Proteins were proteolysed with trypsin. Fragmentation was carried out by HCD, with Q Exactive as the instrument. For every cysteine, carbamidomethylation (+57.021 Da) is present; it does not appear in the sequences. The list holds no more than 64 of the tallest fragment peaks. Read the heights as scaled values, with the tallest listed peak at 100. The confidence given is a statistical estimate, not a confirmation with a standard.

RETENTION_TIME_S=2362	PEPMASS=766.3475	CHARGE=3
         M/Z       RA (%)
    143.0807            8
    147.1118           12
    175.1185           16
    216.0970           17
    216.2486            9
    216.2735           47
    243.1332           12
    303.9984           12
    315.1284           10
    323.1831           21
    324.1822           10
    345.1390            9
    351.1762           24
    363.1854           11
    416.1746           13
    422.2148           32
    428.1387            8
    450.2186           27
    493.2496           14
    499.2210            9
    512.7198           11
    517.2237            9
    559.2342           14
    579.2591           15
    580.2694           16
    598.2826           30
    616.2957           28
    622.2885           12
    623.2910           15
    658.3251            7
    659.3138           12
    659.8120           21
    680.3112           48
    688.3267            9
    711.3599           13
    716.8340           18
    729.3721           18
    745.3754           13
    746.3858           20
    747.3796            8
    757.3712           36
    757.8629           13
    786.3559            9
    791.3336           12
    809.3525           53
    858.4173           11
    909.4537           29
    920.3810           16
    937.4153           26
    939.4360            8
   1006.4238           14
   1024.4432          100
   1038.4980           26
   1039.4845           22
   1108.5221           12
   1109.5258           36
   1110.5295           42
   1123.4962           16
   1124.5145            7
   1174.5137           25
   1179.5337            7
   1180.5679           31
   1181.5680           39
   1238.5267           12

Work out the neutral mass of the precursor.
2296.021 Da, i.e. (m/z − 1.00728) × 3.

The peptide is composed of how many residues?
Residue count: 22.

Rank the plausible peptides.
AAGDTTVIENSDVSQETESSEK
Reliability: secure
Alternative assignments: none

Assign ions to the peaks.
y1 147.1118, y3 363.1854, y4 450.2186, y5 579.2591, y6 680.3112, y7 809.3525, y8 937.4153, y9 1024.4432, y9^2 512.7198, y10 1123.4962, y11 1238.5267, b2 143.0807, b4 315.1284, b5 416.1746, b6 517.2237, b7 616.2957, b8 729.3721, b9 858.4173, b12 1174.5137, y7-H2O 791.3336, y8-NH3 920.3810, y9-H2O 1006.4238, b6-H2O 499.2210, b7-H2O 598.2826, b8-H2O 711.3599, int SQ 216.0970, int IE 243.1332, int SQE 345.1390